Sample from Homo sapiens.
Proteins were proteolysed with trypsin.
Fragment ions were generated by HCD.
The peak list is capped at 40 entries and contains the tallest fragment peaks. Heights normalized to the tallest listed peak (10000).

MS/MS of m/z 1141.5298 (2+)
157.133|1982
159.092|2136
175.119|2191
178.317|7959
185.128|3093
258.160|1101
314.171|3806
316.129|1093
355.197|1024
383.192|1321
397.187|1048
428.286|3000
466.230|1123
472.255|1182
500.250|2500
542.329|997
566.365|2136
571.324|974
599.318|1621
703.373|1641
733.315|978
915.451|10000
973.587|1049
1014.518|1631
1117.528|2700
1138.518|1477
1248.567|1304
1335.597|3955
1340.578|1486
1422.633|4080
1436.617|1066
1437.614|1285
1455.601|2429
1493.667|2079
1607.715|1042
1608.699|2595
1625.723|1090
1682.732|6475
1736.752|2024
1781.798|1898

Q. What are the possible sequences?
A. GLTFQQNASSMCVPDQDTAIR
How sure: 0.99

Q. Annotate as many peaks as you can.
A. 175.12 is y1, 703.37 is y6, 915.45 is y8, 1014.52 is y9, 1117.53 is y10, 1248.57 is y11, 1335.60 is y12, 1422.63 is y13, 1493.67 is y14, 1607.72 is y15

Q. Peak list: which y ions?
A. y1, y6, y8, y9, y10, y11, y12, y13, y14 and y15.

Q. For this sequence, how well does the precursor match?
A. The deviation from the calculated m/z of 1141.5306 is -0.7 ppm.

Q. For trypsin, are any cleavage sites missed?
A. Zero missed sites.